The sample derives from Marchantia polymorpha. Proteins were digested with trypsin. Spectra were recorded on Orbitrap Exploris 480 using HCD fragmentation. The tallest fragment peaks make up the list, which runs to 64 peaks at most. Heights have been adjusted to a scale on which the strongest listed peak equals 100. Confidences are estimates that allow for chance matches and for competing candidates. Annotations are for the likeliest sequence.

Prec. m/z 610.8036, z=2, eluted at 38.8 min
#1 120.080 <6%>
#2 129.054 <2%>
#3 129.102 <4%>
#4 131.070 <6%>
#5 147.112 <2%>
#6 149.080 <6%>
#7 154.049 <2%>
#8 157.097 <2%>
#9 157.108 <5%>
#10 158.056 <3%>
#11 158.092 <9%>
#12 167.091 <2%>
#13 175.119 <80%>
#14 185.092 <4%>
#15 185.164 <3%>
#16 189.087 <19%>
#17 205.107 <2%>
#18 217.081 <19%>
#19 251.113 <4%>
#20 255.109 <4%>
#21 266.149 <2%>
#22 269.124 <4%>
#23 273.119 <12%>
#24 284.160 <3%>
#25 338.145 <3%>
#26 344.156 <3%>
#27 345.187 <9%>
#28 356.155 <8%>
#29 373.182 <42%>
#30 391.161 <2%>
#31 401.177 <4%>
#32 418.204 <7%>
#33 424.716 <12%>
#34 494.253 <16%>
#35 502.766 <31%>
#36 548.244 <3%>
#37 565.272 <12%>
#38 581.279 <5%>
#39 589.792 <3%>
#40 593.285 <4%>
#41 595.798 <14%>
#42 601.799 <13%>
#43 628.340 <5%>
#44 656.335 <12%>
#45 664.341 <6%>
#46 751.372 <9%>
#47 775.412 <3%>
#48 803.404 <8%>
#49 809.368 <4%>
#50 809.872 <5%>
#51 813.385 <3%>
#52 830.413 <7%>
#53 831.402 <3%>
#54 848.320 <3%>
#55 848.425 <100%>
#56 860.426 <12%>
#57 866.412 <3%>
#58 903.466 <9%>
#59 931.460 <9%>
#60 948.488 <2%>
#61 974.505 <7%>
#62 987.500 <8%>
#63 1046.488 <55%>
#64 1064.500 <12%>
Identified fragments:
ion	m/z
y1 +R	175.119
y4 +GAD	418.204
y5 +F	565.272
y6 +V	664.341
y7 +S	751.372
y8 +P	848.425
y8++	424.716
y9++ +R	502.766
b2 +SE	217.081
b3 +R	373.182
b6 +PSV	656.335
b7 +F	803.404
b8 +G	860.426
b9 +A	931.460
b10 +D	1046.488
y1-H2O	157.108
y1-NH3	158.092
y2-NH3	273.119
y3-NH3	344.156
y4-NH3	401.177
y5-NH3	548.244
y8-H2O	830.413
y8-NH3	831.402
y9-NH3	987.500
y9-NH3++	494.253
b3-NH3	356.155
a2	189.087
a3	345.187
a6	628.340
a7	775.412
a9	903.466
precursor-H2O++	601.799
internal PS-CO	157.097
internal PS	185.092
internal PSV-H2O	266.149
internal PSV	284.160
internal FGAD	391.161
imm. F	120.080
First choice: SERPSVFGADR (prob. 99%)
PTMs: none
Chemical formula: C51H81N17O18
Precursor mass error: -1.6 ppm
Matched intensity: 84%
Bond coverage: 9 of 10
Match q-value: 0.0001
Observed mass: 1219.593 Da
Residues whose order the peaks leave open: S1-E2